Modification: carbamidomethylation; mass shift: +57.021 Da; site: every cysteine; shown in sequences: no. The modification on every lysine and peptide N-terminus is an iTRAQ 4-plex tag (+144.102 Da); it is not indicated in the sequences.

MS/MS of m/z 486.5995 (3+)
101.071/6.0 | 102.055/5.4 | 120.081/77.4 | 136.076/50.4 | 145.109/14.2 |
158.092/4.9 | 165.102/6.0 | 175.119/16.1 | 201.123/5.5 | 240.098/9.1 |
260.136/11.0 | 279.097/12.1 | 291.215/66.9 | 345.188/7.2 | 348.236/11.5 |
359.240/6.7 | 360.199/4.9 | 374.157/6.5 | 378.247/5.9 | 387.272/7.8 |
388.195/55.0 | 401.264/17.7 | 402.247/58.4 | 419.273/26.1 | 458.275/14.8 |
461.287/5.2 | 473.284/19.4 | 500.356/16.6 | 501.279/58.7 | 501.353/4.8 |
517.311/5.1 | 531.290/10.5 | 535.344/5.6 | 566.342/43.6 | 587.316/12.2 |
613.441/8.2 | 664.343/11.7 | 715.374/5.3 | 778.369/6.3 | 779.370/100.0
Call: DQIYDIFQK
Assignment confidence: firm, 99%
PTMs: only the fixed ones
Precursor error: -2.7 ppm
Share of listed intensity explained: 77%
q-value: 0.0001
Source protein: Eukaryotic initiation factor 4A-I (Eif4a1, P60843)
Species: Mus musculus
Order taken from the database: none
What each peak is:
101.071/6.0 <immonium Q> | 102.055/5.4 <unknown> | 120.081/77.4 <immonium F> | 136.076/50.4 <immonium Y> | 145.109/14.2 <tag ion> |
158.092/4.9 <unknown> | 165.102/6.0 <unknown> | 175.119/16.1 <unknown> | 201.123/5.5 <unknown> | 240.098/9.1 <unknown> |
260.136/11.0 <b1> | 279.097/12.1 <internal YD> | 291.215/66.9 <y1> | 345.188/7.2 <unknown> | 348.236/11.5 <unknown> |
359.240/6.7 <unknown> | 360.199/4.9 <a2> | 374.157/6.5 <unknown> | 378.247/5.9 <unknown> | 387.272/7.8 <unknown> |
388.195/55.0 <b2> | 401.264/17.7 <y2-H2O> | 402.247/58.4 <y2-NH3> | 419.273/26.1 <y2> | 458.275/14.8 <unknown> |
461.287/5.2 <unknown> | 473.284/19.4 <a3> | 500.356/16.6 <unknown> | 501.279/58.7 <b3> | 501.353/4.8 <unknown> |
517.311/5.1 <unknown> | 531.290/10.5 <unknown> | 535.344/5.6 <unknown> | 566.342/43.6 <y3> | 587.316/12.2 <unknown> |
613.441/8.2 <unknown> | 664.343/11.7 <b4> | 715.374/5.3 <unknown> | 778.369/6.3 <unknown> | 779.370/100.0 <b5>

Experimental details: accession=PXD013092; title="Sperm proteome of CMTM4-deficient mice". The material is from Mus musculus. Experimental condition: material: sperm; itraq mix: Cmtm4 knockout and wild type. The protein sample was treated with trypsin for digestion. The mass spectrometer used for acquisition was Q Exactive.